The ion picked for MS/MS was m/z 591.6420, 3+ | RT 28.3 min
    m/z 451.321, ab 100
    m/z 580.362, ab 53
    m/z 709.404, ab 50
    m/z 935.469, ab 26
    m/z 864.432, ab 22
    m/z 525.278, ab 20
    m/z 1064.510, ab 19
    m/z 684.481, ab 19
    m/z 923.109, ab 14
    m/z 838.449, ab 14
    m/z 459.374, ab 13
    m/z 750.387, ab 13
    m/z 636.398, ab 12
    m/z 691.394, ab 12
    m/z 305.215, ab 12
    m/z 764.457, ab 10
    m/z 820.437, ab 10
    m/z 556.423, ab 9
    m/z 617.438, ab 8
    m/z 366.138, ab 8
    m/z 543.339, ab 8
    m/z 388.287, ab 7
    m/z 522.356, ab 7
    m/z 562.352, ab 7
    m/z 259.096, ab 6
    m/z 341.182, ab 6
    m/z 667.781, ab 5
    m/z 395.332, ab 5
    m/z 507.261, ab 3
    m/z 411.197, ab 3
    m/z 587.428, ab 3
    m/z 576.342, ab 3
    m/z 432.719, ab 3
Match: DGPVRPQNAEEEK(tmtpro), probability 99%
Modified residues: a TMTpro tag on K13 | Calculated mass: 1771.9025 Da | Cleavages seen: 7 of 12 | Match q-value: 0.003 | Protein match: Zinc transporter SLC39A7 (SLC39A7, Q92504) | Protein positions: 298-310 | Protein's organism: Homo sapiens | Precursor neutral mass: 1771.904 Da | Order taken from the database: D1-R5, P6-Q7
Labelled peaks:
cleaved tag	305.22
internal PQNA	411.20
b8++	432.72
y1+	451.32
b5+	525.28
y2-H2O+	562.35
y2+	580.36
y3-H2O+	691.39
y3+	709.40
b7+	750.39
y4-H2O+	820.44
y4+	838.45
b8+	864.43
b9+	935.47
b10+	1064.51

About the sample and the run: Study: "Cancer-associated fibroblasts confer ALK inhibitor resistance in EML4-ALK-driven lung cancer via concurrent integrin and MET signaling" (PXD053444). The sample comes from Homo sapiens. The sample: run type: fraction series; extract: whole proteome (no phospho-enrichment); tmt channels: vehicle (DMSO) or ALK inhibitor (AL1), monoculture or coculture with fibroblasts, 4 replicates each; fraction: 19. The proteins underwent trypsin digestion. Acquisition instrument: Q Exactive.